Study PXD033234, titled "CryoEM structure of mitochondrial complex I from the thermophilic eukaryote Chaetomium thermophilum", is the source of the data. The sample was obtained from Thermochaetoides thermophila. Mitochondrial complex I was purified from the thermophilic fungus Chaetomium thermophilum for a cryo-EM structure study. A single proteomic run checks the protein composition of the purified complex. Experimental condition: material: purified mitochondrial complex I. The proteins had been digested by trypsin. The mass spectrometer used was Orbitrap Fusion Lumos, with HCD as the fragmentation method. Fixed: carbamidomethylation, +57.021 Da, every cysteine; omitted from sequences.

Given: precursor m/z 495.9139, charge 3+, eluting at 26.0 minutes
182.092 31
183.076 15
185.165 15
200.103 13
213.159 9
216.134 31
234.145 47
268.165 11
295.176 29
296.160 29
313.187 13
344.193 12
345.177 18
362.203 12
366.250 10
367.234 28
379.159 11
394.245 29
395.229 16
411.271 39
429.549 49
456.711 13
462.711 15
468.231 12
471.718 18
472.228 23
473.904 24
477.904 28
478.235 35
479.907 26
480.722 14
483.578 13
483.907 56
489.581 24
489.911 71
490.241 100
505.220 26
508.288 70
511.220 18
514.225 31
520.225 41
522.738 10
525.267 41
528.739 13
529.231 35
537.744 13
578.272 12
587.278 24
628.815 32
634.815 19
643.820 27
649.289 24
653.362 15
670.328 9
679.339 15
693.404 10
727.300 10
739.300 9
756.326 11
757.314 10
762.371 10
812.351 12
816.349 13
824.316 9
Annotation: {"234.145": "y2", "362.203": "y3", "525.267": "y4", "653.362": "y5", "480.722": "y8²⁺", "537.744": "y9²⁺", "587.278": "y10²⁺", "643.820": "y11²⁺", "429.549": "y11³⁺", "679.339": "y12²⁺", "200.103": "b2", "313.187": "b3", "216.134": "y2-H2O", "344.193": "y3-H2O", "345.177": "y3-NH3", "471.718": "y8-H2O²⁺", "528.739": "y9-H2O²⁺", "529.231": "y9-NH3²⁺", "578.272": "y10-H2O²⁺", "634.815": "y11-H2O²⁺", "670.328": "y12-H2O²⁺", "182.092": "b2-H2O", "183.076": "b2-NH3", "295.176": "b3-H2O", "296.160": "b3-NH3", "394.245": "b4-H2O", "395.229": "b4-NH3", "508.288": "b5-H2O", "816.349": "b8-NH3", "472.228": "b9-H2O²⁺", "489.911": "prec-H2O³⁺", "490.241": "prec-NH3³⁺", "185.165": "int. LV-CO", "213.159": "int. LV", "379.159": "int. YQS", "727.300": "int. PAD(al)KYQ"}
Assignment: QALVNPADKYQSK plus an aluminium ion in place of three protons (+23.958 Da), site not determined
Certainty: strong
Other candidates: -
Species: Chaetomium thermophilum
Observed mass: 1484.720 Da